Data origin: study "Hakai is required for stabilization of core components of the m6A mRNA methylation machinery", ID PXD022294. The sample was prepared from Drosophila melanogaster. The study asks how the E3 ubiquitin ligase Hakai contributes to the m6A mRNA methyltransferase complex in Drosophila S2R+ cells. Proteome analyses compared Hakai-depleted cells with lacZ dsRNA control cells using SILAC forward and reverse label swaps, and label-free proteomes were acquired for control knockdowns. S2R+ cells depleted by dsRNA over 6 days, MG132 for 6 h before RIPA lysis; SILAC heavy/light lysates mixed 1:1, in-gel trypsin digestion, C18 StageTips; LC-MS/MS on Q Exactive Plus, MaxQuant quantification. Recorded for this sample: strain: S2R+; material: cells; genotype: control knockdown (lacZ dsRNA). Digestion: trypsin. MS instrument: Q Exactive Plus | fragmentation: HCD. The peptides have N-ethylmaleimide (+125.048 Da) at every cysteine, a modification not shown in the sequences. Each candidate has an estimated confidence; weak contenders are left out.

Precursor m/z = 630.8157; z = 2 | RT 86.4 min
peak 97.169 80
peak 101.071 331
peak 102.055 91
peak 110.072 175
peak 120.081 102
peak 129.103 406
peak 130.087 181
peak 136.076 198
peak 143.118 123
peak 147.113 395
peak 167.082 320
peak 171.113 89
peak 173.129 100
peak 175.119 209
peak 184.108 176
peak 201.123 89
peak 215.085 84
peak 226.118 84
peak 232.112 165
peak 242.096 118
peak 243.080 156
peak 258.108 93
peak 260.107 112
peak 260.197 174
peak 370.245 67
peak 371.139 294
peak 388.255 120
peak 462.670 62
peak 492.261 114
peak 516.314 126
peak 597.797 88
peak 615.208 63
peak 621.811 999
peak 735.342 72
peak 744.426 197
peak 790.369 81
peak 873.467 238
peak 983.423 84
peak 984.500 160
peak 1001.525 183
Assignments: 147.113: y1; 260.197: y2; 388.255: y3; 516.314: y4; 744.426: y6; 873.467: y7; 1001.525: y8; 260.107: b2; 129.103: y1-H2O; 130.087: y1-NH3; 370.245: y3-H2O; 984.500: y8-NH3; 492.261: y8-H2O++; 242.096: b2-H2O; 243.080: b2-NH3; 371.139: b3-NH3; 615.208: b5-NH3; 983.423: b8-H2O; 101.071: a1; 232.112: a2; 621.811: p-H2O++; 258.108: QE internal; 102.055: imm E
Putative peptide: QMQEDLQQLK
Chance of being right: 0.99
Chemical formula: C52H89N15O19S; Calculated mass: 1259.6180 Da; Error: -0.9 ppm; Matched intensity: 70%; Bond coverage: 7 of 9; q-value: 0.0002; Taxon: Drosophila melanogaster; Neutral mass: 1259.617 Da